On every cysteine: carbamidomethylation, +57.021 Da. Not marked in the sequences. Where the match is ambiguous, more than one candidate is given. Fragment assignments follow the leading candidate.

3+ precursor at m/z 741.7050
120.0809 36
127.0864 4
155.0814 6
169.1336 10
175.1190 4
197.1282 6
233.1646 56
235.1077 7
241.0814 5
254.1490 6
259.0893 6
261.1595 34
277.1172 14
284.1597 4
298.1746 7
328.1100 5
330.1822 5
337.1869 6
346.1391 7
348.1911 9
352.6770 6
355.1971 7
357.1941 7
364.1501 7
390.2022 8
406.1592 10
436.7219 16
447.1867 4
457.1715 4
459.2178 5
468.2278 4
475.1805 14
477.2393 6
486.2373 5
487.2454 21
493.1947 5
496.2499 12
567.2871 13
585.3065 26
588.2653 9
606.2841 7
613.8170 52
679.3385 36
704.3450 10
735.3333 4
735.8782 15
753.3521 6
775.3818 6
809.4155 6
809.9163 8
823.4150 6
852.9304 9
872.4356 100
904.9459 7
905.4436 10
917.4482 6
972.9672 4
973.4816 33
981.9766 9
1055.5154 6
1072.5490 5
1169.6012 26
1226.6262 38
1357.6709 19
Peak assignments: F immonium 120.0809, GP-CO internal 127.0864, GP internal 155.0814, PV-CO internal 169.1336, y1+ 175.1190, PV internal 197.1282, a2+ 233.1646, SF internal 235.1077, GPV internal 254.1490, b2+ 261.1595, FQ(+0.98) internal 277.1172, PVT internal 298.1746, SFI-H2O internal 330.1822, ESF-H2O internal 346.1391, SFI internal 348.1911, y6++ 352.6770, GPVT internal 355.1971, ESF internal 364.1501, b3+ 390.2022, FQ(+0.98)E internal 406.1592, y8++ 436.7219, y9++ 487.2454, FQ(+0.98)ES internal 493.1947, y4+ 496.2499, y5+ 567.2871, y11++ 585.3065, b5-H2O+ 588.2653, b5+ 606.2841, y12++ 613.8170, y13++ 679.3385, y6+ 704.3450, b6-H2O+ 735.3333, y14++ 735.8782, b6+ 753.3521, y7+ 775.3818, y15++ 809.4155, y15++ 13C 809.9163, y16++ 852.9304, y8+ 872.4356, y17++ 917.4482, y18-H2O++ 972.9672, y9+ 973.4816, y18++ 981.9766, y19++ 1055.5154, y10+ 1072.5490, y11+ 1169.6012, y12+ 1226.6262, y13+ 1357.6709
Suggested sequence: IFQ(+0.98)ESFIMGPVTPAHAGTYR, 99%
PTMs: deamidation on Q3
Chemical formula: C102H151N25O29S
Mass error: +4.6 ppm
Share of listed intensity explained: 89%
Bond coverage: 17 of 19
Neutral mass: 2222.093 Da
Residues whose order the peaks leave open: G17-Y19

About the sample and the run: Sample organism: Homo sapiens. The enzyme used for digestion was trypsin. Fragmentation was carried out by HCD.